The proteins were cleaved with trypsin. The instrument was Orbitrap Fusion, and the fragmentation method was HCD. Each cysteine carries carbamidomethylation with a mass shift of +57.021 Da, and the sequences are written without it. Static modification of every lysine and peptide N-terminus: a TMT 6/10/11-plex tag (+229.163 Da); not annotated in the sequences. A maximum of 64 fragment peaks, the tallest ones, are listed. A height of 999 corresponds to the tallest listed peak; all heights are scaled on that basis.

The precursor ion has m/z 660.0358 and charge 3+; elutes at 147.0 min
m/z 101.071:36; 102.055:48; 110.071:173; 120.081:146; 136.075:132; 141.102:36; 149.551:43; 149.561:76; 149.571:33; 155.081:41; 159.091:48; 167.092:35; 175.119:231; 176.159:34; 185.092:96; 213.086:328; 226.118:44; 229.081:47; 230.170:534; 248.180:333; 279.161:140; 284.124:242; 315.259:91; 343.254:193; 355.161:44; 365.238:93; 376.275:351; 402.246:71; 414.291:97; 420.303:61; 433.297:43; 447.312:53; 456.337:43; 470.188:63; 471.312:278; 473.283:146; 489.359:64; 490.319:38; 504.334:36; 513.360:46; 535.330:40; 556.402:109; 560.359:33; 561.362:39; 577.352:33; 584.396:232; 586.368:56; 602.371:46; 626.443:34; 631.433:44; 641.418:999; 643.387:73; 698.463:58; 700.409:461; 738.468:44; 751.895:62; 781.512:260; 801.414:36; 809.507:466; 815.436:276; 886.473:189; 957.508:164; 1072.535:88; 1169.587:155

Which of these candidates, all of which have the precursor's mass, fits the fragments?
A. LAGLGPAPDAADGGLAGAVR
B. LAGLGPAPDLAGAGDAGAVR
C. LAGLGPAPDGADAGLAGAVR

Choice A, LAGLGPAPDAADGGLAGAVR. Compare the matched b and y ions: 18 for A, 13 for B and 15 for C.

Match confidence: 99%
Fragment assignments:
175.12	y1
402.25	y4
473.28	y5
586.37	y6
643.39	y7
700.41	y8
815.44	y9
886.47	y10
957.51	y11
1072.54	y12
1169.59	y13
343.25	b1
414.29	b2
471.31	b3
584.40	b4
641.42	b5
738.47	b6
809.51	b7
315.26	a1
556.40	a4
781.51	a7
155.08	internal-GP
185.09	internal-PD-CO
213.09	internal-PD
226.12	internal-GPA
284.12	internal-APD
355.16	internal-APDA
470.19	internal-PDAAD
230.17	cleaved tag